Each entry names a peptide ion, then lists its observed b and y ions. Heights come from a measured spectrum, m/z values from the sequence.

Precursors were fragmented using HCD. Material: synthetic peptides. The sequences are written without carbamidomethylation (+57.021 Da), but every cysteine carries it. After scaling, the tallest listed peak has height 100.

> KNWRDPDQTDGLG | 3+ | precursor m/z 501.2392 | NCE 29
189.1234=6 [y2];
350.6799=2 [b5^2];
456.7198=5 [b7^2];
520.7490=11 [b8^2];
571.2729=10 [b9^2];
628.7864=12 [b10^2];
657.2971=100 [b11^2];
700.3525=14 [b5];
713.8391=12 [b12^2];
912.4323=2 [b7];
1313.5869=2 [b11]

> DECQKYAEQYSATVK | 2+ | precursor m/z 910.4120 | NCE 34
147.1128=76 [y1];
245.0768=64 [b2];
246.1812=60 [y2];
347.2289=63 [y3];
405.1075=100 [b3];
418.2660=31 [y4];
505.2980=52 [y5];
512.7056=7 [b8^2];
533.1660=29 [b4];
576.7349=18 [b9^2];
644.3326=11 [y11^2];
658.2666=10 [b10^2];
661.2610=14 [b5];
668.3614=40 [y6];
701.7827=7 [b11^2];
737.3012=5 [b12^2];
788.3772=33 [y13^2];
824.3243=58 [b6];
852.8985=11 [y14^2];
895.3615=24 [b7];
925.4625=40 [y8];
996.4996=86 [y9];
1024.4041=22 [b8];
1152.4626=23 [b9];
1159.5630=97 [y10];
1287.6580=33 [y11];
1315.5260=5 [b10];
1415.7166=9 [y12]

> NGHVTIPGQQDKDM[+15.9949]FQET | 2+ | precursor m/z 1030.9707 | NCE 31
309.1306=100 [b3];
408.1990=35 [b4];
509.2467=37 [b5];
622.3307=17 [b6];
769.3568=13 [b14^2];
914.3924=4 [y7];
1029.4193=4 [y8]

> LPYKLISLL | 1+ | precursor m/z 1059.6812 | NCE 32
211.1441=15 [b2];
374.2074=16 [b3];
502.3024=61 [b4];
615.3865=100 [b5];
686.4811=11 [y6];
728.4705=61 [b6];
815.5026=43 [b7];
928.5866=44 [b8]

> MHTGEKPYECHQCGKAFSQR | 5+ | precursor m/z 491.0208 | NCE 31
175.1190=9 [y1];
261.1269=8 [b7^3];
269.1067=100 [b2];
269.1426=6 [y4^2];
303.1775=9 [y2];
304.6612=3 [y5^2];
342.6603=2 [b6^2];
361.1784=2 [y9^3];
368.7086=3 [y6^2];
370.1544=10 [b3];
390.2096=61 [y3];
397.2194=6 [y7^2];
406.8647=4 [y10^3];
427.1758=2 [b4];
457.5254=3 [b11^3];
460.2083=16 [y11^3];
477.2347=25 [y8^2];
503.2225=5 [y12^3];
537.2780=42 [y4];
541.2640=17 [y9^2];
556.2184=20 [b5];
557.5769=26 [y13^3];
589.9279=98 [y14^3];
608.3151=39 [y5];
609.7935=14 [y10^2];
615.2606=3 [b15^3];
632.6262=7 [y15^3];
684.3134=7 [b6];
689.8088=19 [y11^2];
694.6475=10 [y17^3];
728.3301=7 [y18^3];
736.4100=3 [y6];
754.3301=18 [y12^2];
793.4315=9 [y7];
835.8618=19 [y13^2];
884.3881=14 [y14^2];
953.4622=4 [y8]

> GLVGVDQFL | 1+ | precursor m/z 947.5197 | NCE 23
279.1703=8 [y2];
327.2027=27 [b4];
407.2289=17 [y3];
426.2711=48 [b5];
522.2559=21 [y4];
541.2980=29 [b6];
621.3243=12 [y5];
669.3566=79 [b7];
678.3457=44 [y6];
777.4141=49 [y7];
816.4250=100 [b8]

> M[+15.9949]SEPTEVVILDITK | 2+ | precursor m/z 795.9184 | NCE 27
147.1128=2 [y1];
235.0747=48 [b2];
248.1605=5 [y2];
361.2445=4 [y3];
364.1173=54 [b3];
461.1701=1 [b4];
476.2715=8 [y4];
562.2177=1 [b5];
589.3555=10 [y5];
614.3634=19 [y11^2];
678.8847=2 [y12^2];
691.2603=3 [b6];
702.4396=14 [y6];
790.3287=3 [b7];
801.5081=18 [y7];
889.3972=2 [b8];
900.5764=12 [y8];
1002.4812=1 [b9];
1029.6190=8 [y9];
1115.5653=1 [b10];
1130.6667=5 [y10];
1227.7195=100 [y11];
1230.5923=1 [b11];
1356.7621=7 [y12];
1443.7941=3 [y13]

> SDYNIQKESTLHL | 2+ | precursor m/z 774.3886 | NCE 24
132.1019=3 [y1];
203.0663=4 [b2];
269.1608=65 [y2];
366.1296=4 [b3];
382.2449=7 [y3];
480.1725=24 [b4];
483.2926=7 [y4];
534.8060=5 [y9^2];
570.3246=14 [y5];
591.8275=10 [y10^2];
593.2566=19 [b5];
673.3591=80 [y11^2];
708.8413=100 [b12^2];
721.3151=8 [b6];
730.8726=5 [y12^2];
827.4622=23 [y7];
955.5208=37 [y8];
978.4527=9 [b8];
1065.4847=5 [b9];
1068.6047=13 [y9];
1166.5323=5 [b10];
1182.6477=4 [y10];
1279.6165=28 [b11]